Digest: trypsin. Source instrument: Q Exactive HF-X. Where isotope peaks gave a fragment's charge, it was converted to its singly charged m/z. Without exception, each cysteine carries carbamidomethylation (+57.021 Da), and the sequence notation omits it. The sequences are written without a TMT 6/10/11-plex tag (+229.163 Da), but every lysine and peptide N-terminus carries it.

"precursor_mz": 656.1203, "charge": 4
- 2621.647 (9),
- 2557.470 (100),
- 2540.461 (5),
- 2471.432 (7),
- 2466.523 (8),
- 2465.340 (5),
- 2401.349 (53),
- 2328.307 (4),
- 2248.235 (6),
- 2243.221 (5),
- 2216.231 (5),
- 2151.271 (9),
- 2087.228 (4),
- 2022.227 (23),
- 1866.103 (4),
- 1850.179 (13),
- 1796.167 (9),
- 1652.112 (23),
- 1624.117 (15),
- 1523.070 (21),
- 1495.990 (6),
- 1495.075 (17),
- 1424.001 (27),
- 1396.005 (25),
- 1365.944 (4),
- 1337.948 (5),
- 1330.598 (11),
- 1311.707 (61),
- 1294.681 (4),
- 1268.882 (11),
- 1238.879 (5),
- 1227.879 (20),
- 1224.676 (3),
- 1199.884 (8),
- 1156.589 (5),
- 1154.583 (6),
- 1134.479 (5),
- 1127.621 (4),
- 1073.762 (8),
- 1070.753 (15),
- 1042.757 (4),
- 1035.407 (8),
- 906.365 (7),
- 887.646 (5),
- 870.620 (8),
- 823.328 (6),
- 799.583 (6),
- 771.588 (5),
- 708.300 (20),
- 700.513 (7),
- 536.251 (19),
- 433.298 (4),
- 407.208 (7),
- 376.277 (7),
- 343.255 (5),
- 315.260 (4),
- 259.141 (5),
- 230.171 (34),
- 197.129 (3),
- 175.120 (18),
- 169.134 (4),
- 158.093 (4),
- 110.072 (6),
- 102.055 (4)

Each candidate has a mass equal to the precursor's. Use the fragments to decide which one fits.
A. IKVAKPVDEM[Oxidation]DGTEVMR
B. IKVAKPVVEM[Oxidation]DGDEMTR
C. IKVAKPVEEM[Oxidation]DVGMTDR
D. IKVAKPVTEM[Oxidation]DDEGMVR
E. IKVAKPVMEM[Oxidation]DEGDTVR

B, peptide IKVAKPVVEM[Oxidation]DGDEMTR. A count of matched b and y ions gives 7 for A, 13 for B, 7 for C, 7 for D and 7 for E.

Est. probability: 99%
Peaks accounted for: 230.17 -> whole tag | 1424.00 -> b7 | 1396.01 -> a7 | 1652.11 -> b9 | 2022.23 -> b13-CH4SO | 1523.07 -> b8 | 1227.88 -> b5 | 708.30 -> y6 | 536.25 -> y4 | 175.12 -> y1 | 1495.08 -> a8 | 1624.12 -> a9 | 1850.18 -> b11-CH4SO | 1330.60 -> y12-CH4SO | 2151.27 -> b14-CH4SO | 870.62 -> b4 | 1199.88 -> a5 | 1035.41 -> y9-CH4SO | 906.37 -> y8-CH4SO | 407.21 -> y3 | 700.51 -> b2 | 799.58 -> b3 | 823.33 -> y7 | 259.14 -> y2-NH3 | 1134.48 -> y10-CH4SO | 771.59 -> a3 | 343.26 -> b1 | 102.06 -> imm E | 315.26 -> a1 | 158.09 -> y1-NH3 | 2328.31 -> b15-H2O